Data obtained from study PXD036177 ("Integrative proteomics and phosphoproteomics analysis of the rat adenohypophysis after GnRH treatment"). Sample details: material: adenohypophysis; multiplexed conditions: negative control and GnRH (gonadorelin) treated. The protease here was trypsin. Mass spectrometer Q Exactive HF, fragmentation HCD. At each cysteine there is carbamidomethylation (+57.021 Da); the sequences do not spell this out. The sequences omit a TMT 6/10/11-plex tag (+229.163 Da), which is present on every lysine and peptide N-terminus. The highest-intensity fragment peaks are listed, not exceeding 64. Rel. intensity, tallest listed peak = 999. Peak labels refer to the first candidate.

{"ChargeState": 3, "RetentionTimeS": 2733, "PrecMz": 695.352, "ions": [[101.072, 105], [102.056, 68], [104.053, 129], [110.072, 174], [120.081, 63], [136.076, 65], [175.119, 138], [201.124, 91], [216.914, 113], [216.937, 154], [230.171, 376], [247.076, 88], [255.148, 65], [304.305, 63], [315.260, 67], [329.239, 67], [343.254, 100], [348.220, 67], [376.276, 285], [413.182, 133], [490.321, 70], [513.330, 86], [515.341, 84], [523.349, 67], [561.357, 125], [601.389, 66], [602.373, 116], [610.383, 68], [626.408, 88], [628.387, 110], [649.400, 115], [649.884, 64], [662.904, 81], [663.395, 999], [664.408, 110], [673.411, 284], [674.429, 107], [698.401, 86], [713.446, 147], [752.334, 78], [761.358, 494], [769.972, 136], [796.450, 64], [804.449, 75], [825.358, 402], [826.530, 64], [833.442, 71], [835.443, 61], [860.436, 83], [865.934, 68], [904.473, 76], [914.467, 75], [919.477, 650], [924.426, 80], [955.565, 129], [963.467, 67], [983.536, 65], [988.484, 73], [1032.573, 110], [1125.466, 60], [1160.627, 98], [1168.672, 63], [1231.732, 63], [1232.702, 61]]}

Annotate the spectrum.
y1 +R 175.12
y6 825.36
y6^2 413.18
y7 +V 924.43
b3 +TLA 515.34
b4 +S 602.37
b5 +A 673.41
b6 +M 804.45
b7 +D 919.48
b9 +IQ 1160.63
y6-CH4SO 761.36
y8-CH4SO 988.48
Imm-Q 101.07
Imm-E 102.06
Imm-M 104.05
Imm-Y 136.08
tag ion 230.17

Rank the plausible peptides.
TLASAMDIQVPYNM(ox)ER, 0.99